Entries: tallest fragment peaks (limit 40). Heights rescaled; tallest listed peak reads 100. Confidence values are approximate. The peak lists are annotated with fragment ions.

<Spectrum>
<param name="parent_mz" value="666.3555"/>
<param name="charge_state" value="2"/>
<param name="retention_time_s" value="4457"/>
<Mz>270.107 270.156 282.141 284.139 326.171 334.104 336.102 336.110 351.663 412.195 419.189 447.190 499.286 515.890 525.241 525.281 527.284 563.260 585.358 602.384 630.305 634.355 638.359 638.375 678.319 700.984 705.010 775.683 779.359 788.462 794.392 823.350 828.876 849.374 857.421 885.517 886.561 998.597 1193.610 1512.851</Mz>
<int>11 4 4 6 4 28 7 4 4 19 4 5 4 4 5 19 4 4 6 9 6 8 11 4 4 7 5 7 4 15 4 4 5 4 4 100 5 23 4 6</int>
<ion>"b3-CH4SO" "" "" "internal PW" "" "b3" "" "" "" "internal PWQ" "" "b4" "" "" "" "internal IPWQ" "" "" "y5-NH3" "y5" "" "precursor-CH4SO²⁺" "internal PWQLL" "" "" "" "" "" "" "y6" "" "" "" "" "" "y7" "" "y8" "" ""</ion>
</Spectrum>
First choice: M(+15.99)GEIPWQLLTK (confidence 90%)
Modified residues: oxidation on M1
Elemental formula: C61H98N14O17S
Theoretical neutral mass: 1330.6955 Da
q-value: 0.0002
Precursor neutral mass: 1330.696 Da
Stretches of unproven order: M1-E3, Q7-K11

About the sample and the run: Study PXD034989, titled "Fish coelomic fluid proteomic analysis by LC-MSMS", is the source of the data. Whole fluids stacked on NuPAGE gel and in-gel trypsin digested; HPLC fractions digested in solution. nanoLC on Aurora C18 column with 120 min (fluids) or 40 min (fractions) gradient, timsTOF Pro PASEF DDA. The protease here was trypsin. Instrument for these spectra: timsTOF Pro.